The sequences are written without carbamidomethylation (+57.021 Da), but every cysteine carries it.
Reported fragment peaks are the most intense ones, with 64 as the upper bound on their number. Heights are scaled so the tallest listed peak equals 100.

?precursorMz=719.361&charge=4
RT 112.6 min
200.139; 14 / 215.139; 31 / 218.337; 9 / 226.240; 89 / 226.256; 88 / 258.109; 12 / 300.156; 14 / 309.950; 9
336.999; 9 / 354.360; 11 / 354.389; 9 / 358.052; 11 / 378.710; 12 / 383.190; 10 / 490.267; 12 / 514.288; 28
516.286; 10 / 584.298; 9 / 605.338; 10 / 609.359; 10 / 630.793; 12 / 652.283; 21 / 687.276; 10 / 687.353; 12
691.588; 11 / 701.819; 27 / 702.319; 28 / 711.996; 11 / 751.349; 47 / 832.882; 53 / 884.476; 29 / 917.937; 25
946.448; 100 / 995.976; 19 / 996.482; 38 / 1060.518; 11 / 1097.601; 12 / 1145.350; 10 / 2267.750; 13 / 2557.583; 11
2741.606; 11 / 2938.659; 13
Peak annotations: 946.448 (y18++), 832.882 (y15++), 751.349 (y14++), 996.482 (y19++ isotope), 215.139 (b2), 884.476 (b8), 702.319 (y13++ isotope), 514.288 (b5), 701.819 (y13++), 917.937 (y17++), 652.283 (y12++), 995.976 (y19++), 300.156 (int(LDA)), 258.109 (int(EQ)), 609.359 (b6-H2O)
Ranked matches:
#1 TILDAIEQVGGIYVVTADHGNAEDM[Oxidation]VK (90%)
Mods: oxidation on M25
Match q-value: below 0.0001
Measured neutral mass: 2873.415 Da
Residues the ladder does not order: T1-I2, L3-A5, I6-Q8, G11-I12, T16-K27

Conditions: The material is from Arabidopsis thaliana. The sample: strain: Col-0; genotype: wild type; material: shoot; treatment: abscisic acid (ABA); dose: 50 µM; time: 90 min; extract: phosphopeptide enrichment (HAMMOC). Peptides were generated by digestion with trypsin. The instrument in this experiment was Q Exactive; ions were fragmented by HCD.